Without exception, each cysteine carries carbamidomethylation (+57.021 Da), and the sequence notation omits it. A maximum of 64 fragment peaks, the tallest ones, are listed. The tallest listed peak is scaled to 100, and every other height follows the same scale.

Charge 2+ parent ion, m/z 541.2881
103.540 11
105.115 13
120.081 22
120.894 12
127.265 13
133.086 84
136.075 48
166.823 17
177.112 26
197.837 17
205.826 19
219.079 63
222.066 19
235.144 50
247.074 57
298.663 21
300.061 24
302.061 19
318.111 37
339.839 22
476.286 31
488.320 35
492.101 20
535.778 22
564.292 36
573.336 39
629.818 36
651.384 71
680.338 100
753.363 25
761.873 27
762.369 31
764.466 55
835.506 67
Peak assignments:
488.320	y4
651.384	y5
764.466	y6
835.506	y7
247.074	b2
318.111	b3
219.079	a2
136.075	imm. Y
Rank 1: DMALYSLLR (0.99)
Modifications: none | Formula: C48H80N12O14S | Calculated monoisotopic mass: 1080.5638 Da | Precursor error: -2.0 ppm | Intensity explained: 36% | Cleavages seen: 4 of 8 | Protein's organism: Homo sapiens | Neutral mass: 1080.562 Da | Stretches of unproven order: D1-M2, S6-R9

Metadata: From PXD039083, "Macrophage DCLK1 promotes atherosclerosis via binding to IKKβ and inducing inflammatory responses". Origin (species): Homo sapiens. Sample details: strain: HEK293T; material: cell lysate immunoprecipitate; genotype: Flag-DCLK1 overexpression; extract: co-immunoprecipitation. Enzymatic digestion was performed using trypsin. These are HCD spectra acquired on Q Exactive Plus.